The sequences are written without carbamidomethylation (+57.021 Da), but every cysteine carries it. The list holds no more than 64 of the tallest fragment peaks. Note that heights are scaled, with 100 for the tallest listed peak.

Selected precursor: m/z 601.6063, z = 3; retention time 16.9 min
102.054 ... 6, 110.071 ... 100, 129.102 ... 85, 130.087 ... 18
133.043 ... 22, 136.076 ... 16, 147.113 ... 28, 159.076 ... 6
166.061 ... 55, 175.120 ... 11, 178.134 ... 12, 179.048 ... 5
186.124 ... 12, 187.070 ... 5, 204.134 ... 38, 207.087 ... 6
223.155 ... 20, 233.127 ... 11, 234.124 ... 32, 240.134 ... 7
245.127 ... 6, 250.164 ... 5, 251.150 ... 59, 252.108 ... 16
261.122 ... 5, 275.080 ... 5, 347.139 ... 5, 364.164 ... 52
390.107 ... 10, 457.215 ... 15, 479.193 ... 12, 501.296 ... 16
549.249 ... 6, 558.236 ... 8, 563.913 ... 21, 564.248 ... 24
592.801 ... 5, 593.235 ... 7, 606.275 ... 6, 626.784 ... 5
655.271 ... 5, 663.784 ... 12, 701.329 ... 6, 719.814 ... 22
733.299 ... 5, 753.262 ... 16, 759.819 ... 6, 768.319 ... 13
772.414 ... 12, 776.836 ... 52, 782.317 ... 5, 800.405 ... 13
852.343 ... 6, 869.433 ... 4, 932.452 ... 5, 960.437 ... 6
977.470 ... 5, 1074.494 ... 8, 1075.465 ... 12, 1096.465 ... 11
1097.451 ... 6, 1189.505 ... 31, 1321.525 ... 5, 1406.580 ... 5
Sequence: IHNGERPFVCNDCGK
Conf.: high, 99%
Formula: C74H115N25O24S2 | Precursor error: -1.0 ppm | Share of listed intensity explained: 66%
Interpreted peaks: 102.054 Imm-E | 110.071 Imm-H | 129.102 y1-H2O | 130.087 y1-NH3 | 133.043 Imm-C(cam) | 147.113 y1 | 159.076 int. GE-CO | 186.124 y2-H2O | 187.070 int. GE | 204.134 y2 | 223.155 a2 | 245.127 int. PF | 251.150 b2 | 252.108 int. HN | 275.080 int. CN | 347.139 y3-NH3 | 364.164 y3 | 390.107 int. CND | 457.215 int. NGER | 479.193 y4 | 563.913 y14 3+ | 564.248 y14 3+ iso1 | 593.235 y5 | 626.784 y10 2+ | 719.814 y12 2+ | 733.299 int. PFVCND | 753.262 y6 | 768.319 y13-NH3 2+ | 776.836 y13 2+ | 1096.465 y9

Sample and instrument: Recorded for this sample: run type: standard. The peptide ions were fragmented by HCD. Material: synthetic peptides.